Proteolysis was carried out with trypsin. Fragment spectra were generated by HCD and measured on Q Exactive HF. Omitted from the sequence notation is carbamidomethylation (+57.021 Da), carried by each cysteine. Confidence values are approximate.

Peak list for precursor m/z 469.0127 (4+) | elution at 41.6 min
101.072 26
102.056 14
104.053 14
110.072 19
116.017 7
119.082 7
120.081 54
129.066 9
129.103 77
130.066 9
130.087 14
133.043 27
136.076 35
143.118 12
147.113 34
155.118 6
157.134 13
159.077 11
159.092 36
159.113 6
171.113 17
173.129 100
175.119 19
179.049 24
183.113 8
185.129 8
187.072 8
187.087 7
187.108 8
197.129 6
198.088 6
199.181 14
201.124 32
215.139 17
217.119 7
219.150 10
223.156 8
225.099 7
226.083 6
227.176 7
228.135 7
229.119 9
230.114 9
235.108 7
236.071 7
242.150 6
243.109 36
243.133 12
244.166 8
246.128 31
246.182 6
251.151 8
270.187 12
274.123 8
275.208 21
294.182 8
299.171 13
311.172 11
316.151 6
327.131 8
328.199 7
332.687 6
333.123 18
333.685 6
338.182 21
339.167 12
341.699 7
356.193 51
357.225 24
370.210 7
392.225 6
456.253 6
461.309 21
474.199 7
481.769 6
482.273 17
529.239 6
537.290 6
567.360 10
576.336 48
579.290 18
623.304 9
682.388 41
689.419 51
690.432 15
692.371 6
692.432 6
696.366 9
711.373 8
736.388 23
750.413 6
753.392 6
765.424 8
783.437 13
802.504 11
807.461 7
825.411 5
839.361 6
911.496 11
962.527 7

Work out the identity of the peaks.
- 147.113: y1
- 275.208: y2
- 461.309: y4
- 576.336: y5
- 689.419: y6
- 802.504: y7
- 962.527: y8
- 481.769: y8 2+
- 201.124: b2
- 357.225: b3
- 567.360: b5
- 682.388: b6
- 341.699: b6 2+
- 783.437: b7
- 392.225: b7 2+
- 911.496: b8
- 456.253: b8 2+
- 129.103: y1-H2O
- 130.087: y1-NH3
- 537.290: y9-NH3 2+
- 183.113: b2-H2O
- 765.424: b7-H2O
- 173.129: a2
- 316.151: internal-IDS
- 482.273: internal-RPLD
- 101.072: immonium Q
- 133.043: immonium C(cam)

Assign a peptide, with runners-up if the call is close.
1) SIRPLDTQCIIDSVKK (almost certain)

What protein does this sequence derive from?
Pyruvate dehydrogenase E1 component subunit beta (LOC116303270, A0A6P8IP33, Actinia tenebrosa), residues 275 to 290 (shared; other genes: 1).

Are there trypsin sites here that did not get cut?
Number missed: 1, directly after K15.

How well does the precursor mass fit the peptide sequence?
That is an error of +4.2 ppm, since the calculated m/z is 469.0107.

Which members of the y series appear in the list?
y1, y2, y4, y5, y6, y7 and y8.